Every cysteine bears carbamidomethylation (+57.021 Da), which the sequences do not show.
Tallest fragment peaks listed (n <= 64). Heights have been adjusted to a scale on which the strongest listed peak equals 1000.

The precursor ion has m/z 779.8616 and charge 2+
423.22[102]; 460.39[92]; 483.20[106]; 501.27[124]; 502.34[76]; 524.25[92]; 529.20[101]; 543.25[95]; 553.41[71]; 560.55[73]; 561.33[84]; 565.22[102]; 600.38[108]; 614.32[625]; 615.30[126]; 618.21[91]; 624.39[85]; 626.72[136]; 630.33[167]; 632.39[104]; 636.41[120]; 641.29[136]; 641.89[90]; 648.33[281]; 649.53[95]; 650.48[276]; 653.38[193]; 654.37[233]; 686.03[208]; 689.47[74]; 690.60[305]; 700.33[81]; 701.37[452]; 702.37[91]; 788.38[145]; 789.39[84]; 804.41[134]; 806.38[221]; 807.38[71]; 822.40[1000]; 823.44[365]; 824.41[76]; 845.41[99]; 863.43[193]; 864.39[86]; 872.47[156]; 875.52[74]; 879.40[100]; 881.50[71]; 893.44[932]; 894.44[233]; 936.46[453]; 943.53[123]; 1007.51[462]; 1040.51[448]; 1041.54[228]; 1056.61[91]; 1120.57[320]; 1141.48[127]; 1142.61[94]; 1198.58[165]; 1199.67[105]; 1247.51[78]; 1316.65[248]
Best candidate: TSATGTFASGPGTM(ox)TR
Confidence in the match: high, 99%
Mods: oxidation on M14
Elemental formula: C63H103N19O25S
Calculated monoisotopic mass: 1557.7093 Da
Mass error: -0.4 ppm
Bonds covered: 10 of 15
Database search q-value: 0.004
From protein: Protein kinase domain-containing protein (B9G79_03640, A0A1Z3N5I6)
Position in protein: 402-417
Measured neutral mass: 1557.709 Da
Order taken from the database: T1-S2, S9-G10, P11-G12, M14-R16
Interpreted peaks:
423.22	y3
524.25	y4
822.40	y8
893.44	y9
1040.51	y10
1141.48	y11
1198.58	y12
650.48	y13²⁺
686.03	y14²⁺
881.50	b10
804.41	y8-H2O
875.52	y9-H2O
501.27	b6-H2O
648.33	b7-H2O
806.38	b9-H2O
863.43	b10-H2O
649.53	b7-H2O iso1
807.38	b9-H2O iso1
823.44	y8 iso1
864.39	b10-H2O iso1
894.44	y9 iso1
1041.54	y10 iso1
1142.61	y11 iso1
1199.67	y12 iso1

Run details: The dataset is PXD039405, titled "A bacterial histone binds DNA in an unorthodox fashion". The sample: organism: Bdellovibrio bacteriovorus; material: cells; extract: sucrose gradient top fraction (soluble cytosolic proteins); method: LTQ Orbitrap Velos, CID, 120 min stepped gradient. Enzyme used for proteolysis: trypsin. The technique used to fragment the peptides was CID. MS2 resolution: low (0.5 m/z tolerance).